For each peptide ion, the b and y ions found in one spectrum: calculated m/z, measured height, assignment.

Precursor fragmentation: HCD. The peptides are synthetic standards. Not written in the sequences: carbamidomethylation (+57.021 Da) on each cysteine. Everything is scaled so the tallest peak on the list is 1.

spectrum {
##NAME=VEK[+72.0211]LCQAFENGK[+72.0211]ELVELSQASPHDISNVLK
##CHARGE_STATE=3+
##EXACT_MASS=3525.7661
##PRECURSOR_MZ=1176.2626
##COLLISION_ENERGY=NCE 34
147.1128 : 0.19 y1, 229.1183 : 0.36 b2, 260.1969 : 0.15 y2, 429.2344 : 1.00 b3
560.3402 : 0.22 y5, 673.4243 : 0.10 y6, 788.4512 : 0.13 y7, 1022.5629 : 0.51 y9
1109.5950 : 0.22 y10, 1180.6321 : 0.21 y11, 1395.7227 : 0.14 y13, 1637.8494 : 0.13 y15
1850.0018 : 0.10 y17
}

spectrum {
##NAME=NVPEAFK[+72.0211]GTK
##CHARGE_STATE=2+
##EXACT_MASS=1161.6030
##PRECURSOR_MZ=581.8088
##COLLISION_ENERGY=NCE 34
147.1128 : 0.99 y1, 214.1186 : 0.18 b2, 248.1605 : 0.05 y2, 305.1819 : 0.09 y3
362.2054 : 0.08 y6 2+, 475.2531 : 0.66 y8 2+, 505.2980 : 0.13 y4, 652.3665 : 0.15 y5
723.4036 : 0.59 y6, 852.4462 : 0.37 y7, 949.4989 : 1.00 y8
}

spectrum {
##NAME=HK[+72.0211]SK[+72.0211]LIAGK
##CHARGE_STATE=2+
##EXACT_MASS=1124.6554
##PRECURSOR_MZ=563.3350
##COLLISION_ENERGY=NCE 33
147.1128 : 0.42 y1, 204.1343 : 0.81 y2, 275.1714 : 0.89 y3, 313.1689 : 0.19 b4 2+
338.1823 : 0.81 b2, 369.7109 : 0.11 b5 2+, 388.2554 : 0.25 y4, 425.2143 : 0.07 b3
426.2529 : 0.02 b6 2+, 461.7715 : 0.02 b7 2+, 494.8055 : 0.03 y8 2+, 501.3395 : 0.09 y5
625.3304 : 0.50 b4, 701.4556 : 0.05 y6, 738.4145 : 1.00 b5, 788.4876 : 0.65 y7
851.4985 : 0.56 b6, 922.5356 : 0.26 b7, 979.5571 : 0.11 b8, 988.6037 : 0.49 y8
}

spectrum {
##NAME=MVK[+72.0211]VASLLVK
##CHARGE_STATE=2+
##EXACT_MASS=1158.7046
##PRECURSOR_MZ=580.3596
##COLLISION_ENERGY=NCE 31
147.1128 : 0.45 y1, 231.1162 : 0.44 b2, 246.1812 : 0.29 y2, 359.2653 : 0.20 y3
431.2323 : 0.70 b3, 465.3051 : 0.38 y8 2+, 472.3493 : 0.07 y4, 514.8394 : 0.11 y9 2+
530.3007 : 0.07 b4, 559.3813 : 0.21 y5, 601.3378 : 0.03 b5, 630.4185 : 0.81 y6
688.3698 : 0.04 b6, 729.4869 : 0.96 y7, 801.4539 : 0.03 b7, 914.5380 : 0.01 b8
929.6030 : 1.00 y8, 1028.6714 : 0.14 y9
}

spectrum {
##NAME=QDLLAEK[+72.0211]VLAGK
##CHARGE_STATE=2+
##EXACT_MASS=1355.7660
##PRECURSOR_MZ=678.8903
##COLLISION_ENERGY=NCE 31
147.1128 : 0.47 y1, 204.1343 : 0.58 y2, 244.0928 : 0.96 b2, 275.1714 : 0.65 y3
357.1768 : 0.79 b3, 388.2554 : 0.61 y4, 408.7449 : 0.03 y7 2+, 470.2609 : 0.09 b4
485.2662 : 0.03 b8 2+, 487.3239 : 0.28 y5, 500.8055 : 0.09 y9 2+, 541.2980 : 0.02 b5
557.3475 : 0.09 y10 2+, 577.3268 : 0.01 b10 2+, 687.4399 : 0.30 y6, 816.4825 : 0.42 y7
870.4567 : 0.04 b7, 887.5197 : 1.00 y8, 969.5251 : 0.02 b8, 1000.6037 : 0.31 y9
1113.6877 : 0.13 y10, 1153.6464 : 0.01 b10, 1228.7147 : 0.06 y11
}

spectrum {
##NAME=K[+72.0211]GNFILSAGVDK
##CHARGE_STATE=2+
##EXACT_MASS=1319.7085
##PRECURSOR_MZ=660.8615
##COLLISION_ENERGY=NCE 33
147.1128 : 0.31 y1, 258.1448 : 0.47 b2, 262.1397 : 0.41 y2, 361.2082 : 0.08 y3
372.1878 : 0.74 b3, 418.2296 : 0.38 y4, 480.7611 : 0.02 b9 2+, 489.2667 : 0.30 y5
519.2562 : 0.39 b4, 576.2988 : 0.75 y6, 632.3402 : 0.08 b5, 689.3828 : 1.00 y7
802.4669 : 0.59 y8, 949.5353 : 0.30 y9, 960.5149 : 0.04 b9, 1063.5782 : 0.33 y10
1120.5997 : 0.38 y11
}